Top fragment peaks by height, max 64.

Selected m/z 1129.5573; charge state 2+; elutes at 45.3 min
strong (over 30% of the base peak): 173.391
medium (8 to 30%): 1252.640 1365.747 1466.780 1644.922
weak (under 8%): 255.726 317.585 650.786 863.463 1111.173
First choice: ADISEFETIDAGEAILYATTK
Conf.: 60%
Precursor neutral mass: 2257.100 Da
Peak labels: 1252.640 is y12 | 1365.747 is y13 | 1466.780 is y14

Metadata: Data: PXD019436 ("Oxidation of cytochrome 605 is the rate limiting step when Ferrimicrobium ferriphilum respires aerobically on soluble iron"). organism=Ferrimicrobium acidiphilum DSM 19497. Sample details: run type: fraction series; strain: DSM 19497; material: cells; fraction: basic reverse phase fraction 09. The protease here was trypsin. The spectra come from Orbitrap Fusion, and fragmentation was by HCD.